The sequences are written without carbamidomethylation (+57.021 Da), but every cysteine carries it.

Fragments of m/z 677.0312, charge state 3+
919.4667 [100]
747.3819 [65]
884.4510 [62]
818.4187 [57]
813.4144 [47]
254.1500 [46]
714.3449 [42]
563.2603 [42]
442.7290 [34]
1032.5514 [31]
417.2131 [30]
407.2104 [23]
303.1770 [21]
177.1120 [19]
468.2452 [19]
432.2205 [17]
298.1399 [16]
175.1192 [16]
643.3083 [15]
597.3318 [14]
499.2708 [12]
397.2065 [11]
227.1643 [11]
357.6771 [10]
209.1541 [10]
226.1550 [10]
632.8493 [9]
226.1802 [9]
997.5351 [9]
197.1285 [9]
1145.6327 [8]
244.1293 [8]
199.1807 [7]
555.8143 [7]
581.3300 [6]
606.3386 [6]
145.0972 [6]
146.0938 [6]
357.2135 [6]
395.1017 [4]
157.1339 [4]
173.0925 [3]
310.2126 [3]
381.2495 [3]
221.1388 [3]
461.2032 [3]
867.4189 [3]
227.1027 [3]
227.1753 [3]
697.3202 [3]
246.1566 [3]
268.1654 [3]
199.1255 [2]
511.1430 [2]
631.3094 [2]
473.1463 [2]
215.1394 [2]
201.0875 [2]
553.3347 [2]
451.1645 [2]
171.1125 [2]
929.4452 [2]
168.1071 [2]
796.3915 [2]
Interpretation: (+26.02)-LNYPEAVALITAAIMEGAR (moderate)
Peak identities:
919.4667 [100] [y9+]
747.3819 [65] [y7+]
884.4510 [62] [b8+]
818.4187 [57] [y8+]
813.4144 [47] [b7+]
254.1500 [46] [b2+]
714.3449 [42] [b6+]
563.2603 [42] [y5+]
442.7290 [34] [n/a]
1032.5514 [31] [y10+]
417.2131 [30] [b3+]
407.2104 [23] [n/a]
303.1770 [21] [y3+]
177.1120 [19] [n/a]
468.2452 [19] [int. PEAVA]
432.2205 [17] [y4+]
298.1399 [16] [int. PEA]
175.1192 [16] [y1+]
643.3083 [15] [b5+]
597.3318 [14] [n/a]
499.2708 [12] [n/a]
397.2065 [11] [int. PEAV]
227.1643 [11] [n/a]
357.6771 [10] [n/a]
209.1541 [10] [n/a]
226.1550 [10] [a2+]
632.8493 [9] [n/a]
226.1802 [9] [n/a]
997.5351 [9] [b9+]
197.1285 [9] [int. IT-H2O]
1145.6327 [8] [y11+]
244.1293 [8] [int. TAA]
199.1807 [7] [int. LI-CO]
555.8143 [7] [n/a]
581.3300 [6] [int. PEAVAL]
606.3386 [6] [n/a]
145.0972 [6] [int. TA-CO]
146.0938 [6] [n/a]
357.2135 [6] [int. ITAA]
395.1017 [4] [n/a]
157.1339 [4] [n/a]
173.0925 [3] [int. TA]
310.2126 [3] [n/a]
381.2495 [3] [n/a]
221.1388 [3] [n/a]
461.2032 [3] [int. YPEA]
867.4189 [3] [b8-NH3+]
227.1027 [3] [int. PE]
227.1753 [3] [int. LI]
697.3202 [3] [b6-NH3+]
246.1566 [3] [y2+]
268.1654 [3] [n/a]
199.1255 [2] [n/a]
511.1430 [2] [n/a]
631.3094 [2] [n/a]
473.1463 [2] [n/a]
215.1394 [2] [int. IT]
201.0875 [2] [int. EA]
553.3347 [2] [n/a]
451.1645 [2] [n/a]
171.1125 [2] [int. AV]
929.4452 [2] [n/a]
168.1071 [2] [n/a]
796.3915 [2] [b7-NH3+]

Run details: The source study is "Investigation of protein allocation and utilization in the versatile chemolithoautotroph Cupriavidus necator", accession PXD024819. Taxon: Cupriavidus necator H16. Conditions of this sample: strain: H16 (DSM 428); genome: GCA_000009285.2; material: whole cells; setting: chemostat steady state; medium: minimal medium, ammonium limitation (fructose carbon source); dilution rate: 0.25 per hour. Digestion was done with trypsin. Instrument: Q Exactive HF, HCD.